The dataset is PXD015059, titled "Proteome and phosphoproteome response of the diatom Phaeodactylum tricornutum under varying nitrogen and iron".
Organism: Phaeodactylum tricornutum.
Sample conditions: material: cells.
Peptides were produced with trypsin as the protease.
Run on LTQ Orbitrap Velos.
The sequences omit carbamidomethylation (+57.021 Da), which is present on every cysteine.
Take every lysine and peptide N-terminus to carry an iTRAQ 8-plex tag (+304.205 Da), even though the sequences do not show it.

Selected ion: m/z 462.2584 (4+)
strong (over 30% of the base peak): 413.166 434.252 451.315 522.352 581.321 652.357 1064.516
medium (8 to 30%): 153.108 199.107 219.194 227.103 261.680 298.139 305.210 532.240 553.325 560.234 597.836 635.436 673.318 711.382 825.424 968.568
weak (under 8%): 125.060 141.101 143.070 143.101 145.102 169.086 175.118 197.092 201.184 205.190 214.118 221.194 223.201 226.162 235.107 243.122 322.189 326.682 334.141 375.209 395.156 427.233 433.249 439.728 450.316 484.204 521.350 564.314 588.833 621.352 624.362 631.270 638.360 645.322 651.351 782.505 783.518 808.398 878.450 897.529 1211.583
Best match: EFAPEADFLAK
Est. probability: 0.99
Mods: only the fixed ones
Error: -4.8 ppm
Intensity explained: 78%
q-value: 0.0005
Source protein: Uncharacterized protein (PHATRDRAFT_47103, B7G2G3)
Protein positions: 117-127
Observed mass: 1845.004 Da
Order not shown by the fragments: P4-E5
Ions assigned:
ion	m/z
y(2)	522.352
b(2)	581.321
y(1)	451.315
b(3)	652.357
b(1)	434.252
internal-PEAD	413.166
b(7)	1064.516
internal-PEADF	560.234
internal-PE	227.103
y(3)	635.436
internal-APE	298.139
y(8)^2+	597.836
y(2)^2+	261.680
a(2)	553.325
internal-PE-CO	199.107
y(6)	968.568
internal-PEADFL	673.318
cleaved tag	305.210
y(4)	782.505
a(3)	624.362
b(5)	878.450
y(5)	897.529
b(8)	1211.583
y(1)^2+	226.162
internal-ADF	334.141
y(8)-H2O^2+	588.833